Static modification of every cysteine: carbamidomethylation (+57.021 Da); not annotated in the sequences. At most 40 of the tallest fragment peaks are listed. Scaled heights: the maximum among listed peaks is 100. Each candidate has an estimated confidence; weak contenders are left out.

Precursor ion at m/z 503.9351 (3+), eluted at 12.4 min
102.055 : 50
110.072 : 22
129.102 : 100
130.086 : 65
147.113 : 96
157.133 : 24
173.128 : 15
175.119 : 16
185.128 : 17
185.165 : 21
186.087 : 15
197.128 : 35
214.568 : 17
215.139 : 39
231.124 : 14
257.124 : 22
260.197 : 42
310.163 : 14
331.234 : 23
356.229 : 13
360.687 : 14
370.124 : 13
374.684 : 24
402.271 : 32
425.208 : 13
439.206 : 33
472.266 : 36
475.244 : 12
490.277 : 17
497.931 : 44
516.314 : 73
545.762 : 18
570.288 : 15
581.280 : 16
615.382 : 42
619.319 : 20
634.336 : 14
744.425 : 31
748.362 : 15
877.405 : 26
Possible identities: {"EIKHEEEVNAALK": 0.99}
Elemental formula: C65H108N18O23; Theoretical neutral mass: 1508.7835 Da; Bond coverage: 9 of 12; Precursor neutral mass: 1508.783 Da; Cleavage: one end was not made by the enzyme; Residues whose order the peaks leave open: E1-I2, H4-E6
What each peak is: 102.06 a1+; 110.07 H immonium; 129.10 y1-H2O+; 130.09 y1-NH3+; 147.11 y1+; 157.13 int AL-CO; 185.13 int AL; 186.09 int NA; 215.14 a2+; 257.12 int NAA; 260.20 y2+; 310.16 b5-H2O++; 331.23 y3+; 374.68 b6-H2O++; 402.27 y4+; 439.21 b7-H2O++; 490.28 b4-H2O+; 497.93 prec-H2O+++; 516.31 y5+; 545.76 b9-H2O++; 570.29 y10++; 581.28 b10-H2O++; 615.38 y6+; 619.32 b5-H2O+; 634.34 y11++; 744.43 y7+; 748.36 b6-H2O+; 877.41 b7-H2O+

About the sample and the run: The sample is from Legionella pneumophila. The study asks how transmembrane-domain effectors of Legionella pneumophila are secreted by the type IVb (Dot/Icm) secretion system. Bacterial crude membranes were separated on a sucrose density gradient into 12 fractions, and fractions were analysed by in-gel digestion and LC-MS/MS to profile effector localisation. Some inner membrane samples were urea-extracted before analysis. The digest was prepared with trypsin. The fragmentation method was HCD, and the measurements were made on Q Exactive.